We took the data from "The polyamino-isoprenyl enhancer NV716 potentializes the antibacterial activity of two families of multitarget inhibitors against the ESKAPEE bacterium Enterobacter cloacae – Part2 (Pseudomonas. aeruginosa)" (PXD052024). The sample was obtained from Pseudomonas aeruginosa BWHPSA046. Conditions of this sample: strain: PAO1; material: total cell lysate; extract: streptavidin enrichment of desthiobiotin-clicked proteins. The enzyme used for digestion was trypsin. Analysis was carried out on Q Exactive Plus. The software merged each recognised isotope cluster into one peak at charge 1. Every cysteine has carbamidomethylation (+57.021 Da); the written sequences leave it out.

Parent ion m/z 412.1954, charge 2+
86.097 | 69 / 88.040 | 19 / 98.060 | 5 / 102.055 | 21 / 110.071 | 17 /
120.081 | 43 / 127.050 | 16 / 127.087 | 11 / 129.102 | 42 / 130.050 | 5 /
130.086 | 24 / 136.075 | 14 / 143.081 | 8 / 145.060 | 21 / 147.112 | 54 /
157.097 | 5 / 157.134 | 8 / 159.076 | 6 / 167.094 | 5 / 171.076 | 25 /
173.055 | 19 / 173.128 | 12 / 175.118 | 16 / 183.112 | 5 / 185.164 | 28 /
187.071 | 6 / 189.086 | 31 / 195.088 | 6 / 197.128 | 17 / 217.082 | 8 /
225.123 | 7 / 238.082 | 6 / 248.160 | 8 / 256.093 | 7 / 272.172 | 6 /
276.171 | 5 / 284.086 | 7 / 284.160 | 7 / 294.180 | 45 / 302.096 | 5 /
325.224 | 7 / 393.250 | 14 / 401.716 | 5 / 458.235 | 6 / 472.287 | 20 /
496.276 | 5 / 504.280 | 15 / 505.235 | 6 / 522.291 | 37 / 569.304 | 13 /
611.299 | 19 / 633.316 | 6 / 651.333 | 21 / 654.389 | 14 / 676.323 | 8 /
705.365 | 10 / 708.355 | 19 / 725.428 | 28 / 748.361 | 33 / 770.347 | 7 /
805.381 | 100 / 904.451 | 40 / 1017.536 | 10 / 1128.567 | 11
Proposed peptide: DGEEVFK
Confidence in the match: high, 99%
Other possibilities: none close
Theoretical neutral mass: 822.3759 Da; Error: +0.4 ppm; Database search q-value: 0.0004; Measured neutral mass: 822.376 Da; Order not fixed by the main ion series: none
Marked peaks: 147.112: y1, 294.180: y2, 120.081: F immonium, 129.102: y1-H2O, 522.291: y4, 130.086: y1-NH3, 651.333: y5, 102.055: E immonium, 145.060: a2, 708.355: y6, 173.055: b2, 88.040: a1, 504.280: y4-H2O, 393.250: y3, 284.086: b3-H2O, 633.316: y5-H2O, 302.096: b3, 276.171: y2-H2O